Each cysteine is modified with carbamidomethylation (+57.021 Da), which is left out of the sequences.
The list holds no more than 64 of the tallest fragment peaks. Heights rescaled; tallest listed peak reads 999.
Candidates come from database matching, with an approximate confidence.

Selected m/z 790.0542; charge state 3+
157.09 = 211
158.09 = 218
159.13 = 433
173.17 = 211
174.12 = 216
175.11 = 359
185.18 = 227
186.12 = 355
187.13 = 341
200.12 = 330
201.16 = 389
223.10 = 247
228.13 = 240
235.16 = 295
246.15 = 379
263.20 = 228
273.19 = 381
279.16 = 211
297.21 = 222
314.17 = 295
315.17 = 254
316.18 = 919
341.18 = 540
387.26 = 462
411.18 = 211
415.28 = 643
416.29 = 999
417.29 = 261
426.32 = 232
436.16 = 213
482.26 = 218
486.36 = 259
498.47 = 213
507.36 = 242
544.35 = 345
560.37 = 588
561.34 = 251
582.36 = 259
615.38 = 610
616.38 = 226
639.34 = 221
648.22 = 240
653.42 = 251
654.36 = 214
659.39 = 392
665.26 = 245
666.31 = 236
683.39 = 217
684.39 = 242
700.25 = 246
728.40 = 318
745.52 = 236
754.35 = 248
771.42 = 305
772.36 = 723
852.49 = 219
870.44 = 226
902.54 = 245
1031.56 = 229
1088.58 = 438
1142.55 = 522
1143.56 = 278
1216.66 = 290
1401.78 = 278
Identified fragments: 157.09: y1-H2O, 173.17: a2, 175.11: y1, 201.16: b2, 316.18: b3, 387.26: a4, 415.28: b4, 416.29: y4, 417.29: y4 isotope, 486.36: a5, 544.35: y5, 615.38: y6, 616.38: y6 isotope, 728.40: y7, 870.44: y17-H2O++, 902.54: y9, 1031.56: y10, 1088.58: y11, 1216.66: y12, 1401.78: y14
What it could be:
* AEDVVPDQLGQQGESSLAQPSGR 99%
Modifications: none | Calculated monoisotopic mass: 2367.1302 Da | Mass error: +4.4 ppm | Backbone bonds with an ion: 13 of 22 | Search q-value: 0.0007 | Protein match: Uncharacterized protein (Tb07.28B13.90, Q57WI9)

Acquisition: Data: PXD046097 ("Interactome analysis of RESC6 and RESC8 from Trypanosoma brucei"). The biological source of the sample is Trypanosoma brucei. The protein sample was treated with trypsin for digestion. The peptide ions were fragmented by HCD; the mass spectrometer was Orbitrap Fusion Lumos. Fragment tolerance: 0.5 m/z.